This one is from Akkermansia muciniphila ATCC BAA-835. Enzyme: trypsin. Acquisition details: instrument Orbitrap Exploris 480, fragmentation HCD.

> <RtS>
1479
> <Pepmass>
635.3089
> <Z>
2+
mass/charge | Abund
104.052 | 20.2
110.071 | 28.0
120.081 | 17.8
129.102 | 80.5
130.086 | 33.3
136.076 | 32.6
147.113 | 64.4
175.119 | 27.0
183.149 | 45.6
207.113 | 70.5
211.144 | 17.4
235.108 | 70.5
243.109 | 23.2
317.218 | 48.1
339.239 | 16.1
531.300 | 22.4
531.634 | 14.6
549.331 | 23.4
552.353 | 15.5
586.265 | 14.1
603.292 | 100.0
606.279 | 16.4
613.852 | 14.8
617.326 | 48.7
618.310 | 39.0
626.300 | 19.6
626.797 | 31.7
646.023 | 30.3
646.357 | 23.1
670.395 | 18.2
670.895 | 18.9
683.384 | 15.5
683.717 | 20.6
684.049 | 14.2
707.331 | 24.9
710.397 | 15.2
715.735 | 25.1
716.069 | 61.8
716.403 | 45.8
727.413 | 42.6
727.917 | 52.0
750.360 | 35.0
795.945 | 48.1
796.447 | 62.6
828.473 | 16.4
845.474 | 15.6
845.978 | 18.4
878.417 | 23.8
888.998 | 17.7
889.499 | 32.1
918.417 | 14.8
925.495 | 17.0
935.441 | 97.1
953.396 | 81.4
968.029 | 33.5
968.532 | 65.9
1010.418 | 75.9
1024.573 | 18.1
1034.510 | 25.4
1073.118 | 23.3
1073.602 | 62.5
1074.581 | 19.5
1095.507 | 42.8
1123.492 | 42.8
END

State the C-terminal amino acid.
Lysine, symbol K.

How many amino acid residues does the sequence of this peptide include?
A total of 11 residues.

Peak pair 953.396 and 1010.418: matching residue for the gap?
Measured gap 57.022 versus residue mass 57.021: a match to glycine (G).

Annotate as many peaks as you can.
imm. M (104.052), imm. F (120.081), y1-H2O (129.102), y1-NH3 (130.086), y1 (147.113), y3 (317.218), b5 (606.279), p-H2O²⁺ (626.300), p-NH3²⁺ (626.797), b6 (707.331), b8 (953.396), b9 (1010.418), a10 (1095.507), b10 (1123.492)

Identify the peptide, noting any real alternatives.
1. RNMGFTMDGLK: 0.99

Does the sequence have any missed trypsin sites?
1, C-terminal to R1.

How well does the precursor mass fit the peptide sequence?
The calculated value is m/z 635.3076, and the resulting error is +2.1 ppm.

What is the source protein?
Uncharacterized protein (Amuc_0533, B2UP01), residues 122 to 132.